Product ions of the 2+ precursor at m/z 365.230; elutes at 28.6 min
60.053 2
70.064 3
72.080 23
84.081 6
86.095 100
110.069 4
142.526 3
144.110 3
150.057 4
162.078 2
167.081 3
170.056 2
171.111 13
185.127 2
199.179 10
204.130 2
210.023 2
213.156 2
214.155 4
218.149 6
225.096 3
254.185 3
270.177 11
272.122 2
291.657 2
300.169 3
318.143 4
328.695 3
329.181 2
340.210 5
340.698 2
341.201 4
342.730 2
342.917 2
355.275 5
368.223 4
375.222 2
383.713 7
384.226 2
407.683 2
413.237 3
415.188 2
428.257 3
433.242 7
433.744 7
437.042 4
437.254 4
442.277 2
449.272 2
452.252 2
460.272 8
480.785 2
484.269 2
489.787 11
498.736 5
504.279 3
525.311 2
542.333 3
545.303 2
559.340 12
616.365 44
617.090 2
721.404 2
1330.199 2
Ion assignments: y_2 = 218.149, y_4 = 460.272, y_5 = 559.340, y_6 = 616.365, b_2 = 171.111, b_3 = 270.177, y_3-H2O = 329.181, y_6-NH3(2+) = 300.169, internal-VL = 213.156, internal-VLEA = 413.237, immonium V = 72.080, immonium K-NH3 = 84.081, immonium L/I = 86.095
ID: IGVLEAK, probability 75%

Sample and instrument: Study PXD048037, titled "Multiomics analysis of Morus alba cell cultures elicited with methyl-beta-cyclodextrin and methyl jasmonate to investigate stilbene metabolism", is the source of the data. Origin (species): Morus alba. Sample conditions: material: suspension culture cells; extract: total protein, phenol extraction, tryptic digest. Enzyme used for proteolysis: trypsin. MS/MS on 6550 iFunnel Q-TOF LC/MS, fragmentation by CID.